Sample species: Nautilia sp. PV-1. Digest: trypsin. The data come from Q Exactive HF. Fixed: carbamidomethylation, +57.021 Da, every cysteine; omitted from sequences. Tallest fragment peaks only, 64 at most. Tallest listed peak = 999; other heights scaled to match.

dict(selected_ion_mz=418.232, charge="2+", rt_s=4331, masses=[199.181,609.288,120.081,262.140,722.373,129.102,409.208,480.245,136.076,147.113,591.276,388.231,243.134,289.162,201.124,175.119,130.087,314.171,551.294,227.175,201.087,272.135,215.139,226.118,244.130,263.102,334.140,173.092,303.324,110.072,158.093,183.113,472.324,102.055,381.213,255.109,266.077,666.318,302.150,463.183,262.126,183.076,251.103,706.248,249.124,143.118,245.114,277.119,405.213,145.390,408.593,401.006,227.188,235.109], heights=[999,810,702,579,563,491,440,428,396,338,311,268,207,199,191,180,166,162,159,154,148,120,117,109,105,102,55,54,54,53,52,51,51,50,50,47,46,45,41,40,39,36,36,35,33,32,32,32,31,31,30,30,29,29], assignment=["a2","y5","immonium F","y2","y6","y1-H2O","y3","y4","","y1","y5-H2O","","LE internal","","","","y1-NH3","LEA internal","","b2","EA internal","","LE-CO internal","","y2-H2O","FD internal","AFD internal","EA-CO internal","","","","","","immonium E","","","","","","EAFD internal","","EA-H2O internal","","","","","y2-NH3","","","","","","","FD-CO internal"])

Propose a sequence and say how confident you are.
LLEAFDK, probability 99%

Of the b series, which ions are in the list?
b2.

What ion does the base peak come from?
m/z 199.181 is labelled a2, which refers to the first 2 residues (LL), charge 1+, minus CO.